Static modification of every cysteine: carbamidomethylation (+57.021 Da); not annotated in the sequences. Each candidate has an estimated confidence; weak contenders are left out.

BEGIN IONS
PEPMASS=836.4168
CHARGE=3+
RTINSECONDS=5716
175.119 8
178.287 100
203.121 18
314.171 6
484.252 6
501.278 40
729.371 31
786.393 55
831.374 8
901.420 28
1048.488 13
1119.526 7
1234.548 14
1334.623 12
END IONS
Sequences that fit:
- VMSMVDSVLLVVDAFDGPMPQTR [good]
Mods: none; Calculated mass: 2506.2270 Da; Precursor mass error: +0.6 ppm; Explained intensity: 68%; Species: Escherichia coli; Measured neutral mass: 2506.229 Da; Residues whose order the peaks leave open: V1-V12, P18-M19, P20-T22
What each peak is: {"786.393": "y(7)", "501.278": "y(4)", "729.371": "y(6)", "901.420": "y(8)", "203.121": "a(2)", "1234.548": "y(11)", "1048.488": "y(9)", "831.374": "b(8)-18", "175.119": "y(1)", "1119.526": "y(10)", "484.252": "y(4)-17", "314.171": "internal VVD"}

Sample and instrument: Source organism: Escherichia coli. Experimental condition: run type: fraction series; strain: K12; material: affinity pull-down eluate from cell lysate; genotype: SPA-tagged nusG; treatment: anti-FLAG pull-down, bait NusG; extract: sulfo-SDA crosslinked tryptic peptides, peptide size exclusion fraction; fraction: SEC fraction 06. The protein sample was treated with trypsin for digestion. Spectra were acquired on Orbitrap Fusion Lumos.